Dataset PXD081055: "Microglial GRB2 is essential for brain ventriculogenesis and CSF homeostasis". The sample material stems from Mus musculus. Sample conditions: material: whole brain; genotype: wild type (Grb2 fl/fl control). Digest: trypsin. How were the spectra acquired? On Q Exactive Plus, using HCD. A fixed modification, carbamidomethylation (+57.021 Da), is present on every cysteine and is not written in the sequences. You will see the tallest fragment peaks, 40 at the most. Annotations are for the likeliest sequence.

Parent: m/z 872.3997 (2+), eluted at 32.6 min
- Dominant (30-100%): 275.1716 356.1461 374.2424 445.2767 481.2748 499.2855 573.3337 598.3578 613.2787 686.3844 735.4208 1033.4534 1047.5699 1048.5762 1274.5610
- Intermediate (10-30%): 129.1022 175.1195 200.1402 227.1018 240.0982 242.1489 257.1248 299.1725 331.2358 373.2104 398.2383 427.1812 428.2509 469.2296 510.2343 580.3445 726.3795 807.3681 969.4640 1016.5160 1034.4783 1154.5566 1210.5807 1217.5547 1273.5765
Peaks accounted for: 175.1195 (y1); 200.1402 (a2); 510.2343 (b5-NH3); 807.3681 (y6); 969.4640 (y8-CH4SO); 1033.4534 (y8); 1217.5547 (y10); 1274.5610 (y11)
Peptide matches:
1) QVQNGPSPEEM[+15.9949]DIQR | 90%
Modified residues: oxidation on M11
Monoisotopic mass: 1742.7894 Da
Matched intensity: 19%
Protein: Ena/VASP-like protein (Evl, P70429)
Position in protein: 124-138
Protein's organism: Mus musculus
Measured neutral mass: 1742.785 Da